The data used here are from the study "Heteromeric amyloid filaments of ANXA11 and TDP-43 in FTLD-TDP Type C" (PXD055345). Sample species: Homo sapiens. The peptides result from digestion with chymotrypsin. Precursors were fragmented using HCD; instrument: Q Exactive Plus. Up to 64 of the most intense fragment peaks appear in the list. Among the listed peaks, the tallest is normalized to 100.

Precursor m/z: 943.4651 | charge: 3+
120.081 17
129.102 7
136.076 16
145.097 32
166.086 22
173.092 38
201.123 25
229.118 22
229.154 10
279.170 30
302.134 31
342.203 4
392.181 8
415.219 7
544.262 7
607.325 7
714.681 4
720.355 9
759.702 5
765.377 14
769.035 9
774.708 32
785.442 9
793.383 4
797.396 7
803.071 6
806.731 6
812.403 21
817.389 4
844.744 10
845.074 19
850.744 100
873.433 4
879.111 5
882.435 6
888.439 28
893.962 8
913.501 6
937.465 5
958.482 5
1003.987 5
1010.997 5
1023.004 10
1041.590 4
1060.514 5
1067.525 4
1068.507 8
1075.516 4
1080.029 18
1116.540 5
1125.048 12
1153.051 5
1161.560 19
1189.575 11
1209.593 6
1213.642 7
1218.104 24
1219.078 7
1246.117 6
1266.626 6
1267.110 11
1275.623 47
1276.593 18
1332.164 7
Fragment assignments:
166.086  y1
279.170  y2
173.092  b2
302.134  b3
415.219  b4
544.262  b5
785.442  b7
913.501  b8
1041.590  b9
1213.642  b11
607.325  b11++
893.962  b16++
958.482  b17++
1023.004  b18++
1080.029  b19++
1161.560  b20++
1218.104  b21++
1275.623  b22++
1332.164  b23++
1153.051  b20-NH3++
1209.593  b21-NH3++
1267.110  b22-NH3++
145.097  a2
937.465  precursor-H2O+++
201.123  int LD-CO
229.118  int LD
342.203  int LDL
392.181  int YLD
120.081  imm F
136.076  imm Y
Possible sequences:
- TAEIEKIQKGDSKKDDEENYLDLF 0.99
Calculated monoisotopic mass: 2827.3763 Da | Explained intensity: 53%